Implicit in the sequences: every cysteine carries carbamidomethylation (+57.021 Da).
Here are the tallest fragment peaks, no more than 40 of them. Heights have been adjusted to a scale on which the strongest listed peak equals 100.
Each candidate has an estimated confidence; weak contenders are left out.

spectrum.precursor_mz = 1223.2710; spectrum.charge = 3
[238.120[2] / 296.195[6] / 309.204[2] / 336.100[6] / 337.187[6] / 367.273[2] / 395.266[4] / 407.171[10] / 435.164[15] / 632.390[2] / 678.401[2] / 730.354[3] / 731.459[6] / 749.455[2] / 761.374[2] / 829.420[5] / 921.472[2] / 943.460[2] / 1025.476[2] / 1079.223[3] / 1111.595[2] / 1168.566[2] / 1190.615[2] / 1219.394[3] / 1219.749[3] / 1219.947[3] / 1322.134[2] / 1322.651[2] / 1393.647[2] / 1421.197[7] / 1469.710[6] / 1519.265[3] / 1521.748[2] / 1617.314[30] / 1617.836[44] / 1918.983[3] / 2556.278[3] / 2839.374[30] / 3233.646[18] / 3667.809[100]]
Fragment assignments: {"b3-H3PO4": 238.12, "int VPV": 296.20, "b3": 336.10, "b4-H3PO4": 337.19, "int VPVV": 395.27, "a4": 407.17, "b4": 435.16, "b7": 730.35, "b8-H3PO4": 731.46, "y14^2": 761.37, "b8": 829.42, "y8": 943.46, "y10": 1168.57, "prec-H3PO4^3": 1190.62, "y26^2": 1322.13, "y29^2": 1469.71, "y30^2": 1519.27, "y14": 1521.75, "y32^2": 1617.31, "y25": 2556.28, "y28": 2839.37, "y32": 3233.65, "prec": 3667.81}
Leading candidate: S[Phospho]PAVPVVVPVSPSPEVQPAGGDGAPKPQPEEQQQGK 90%
Modifications: phosphorylation on S1 | Elemental formula: C157H252N43O56P | Bond coverage: 10 of 35 | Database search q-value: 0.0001 | Order not shown by the fragments: S1-A3, P5-V6, P9-V10, P12-D22, G23-K26, P27-Q28, P29-K36

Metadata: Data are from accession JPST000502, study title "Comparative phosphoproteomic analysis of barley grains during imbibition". Experimental condition: organism: Hordeum vulgare; strain: Golden Promise; material: embryo; extract: phosphopeptide enrichment (HAMMOC, titania). Digest: trypsin. Acquisition was done on TripleTOF 5600.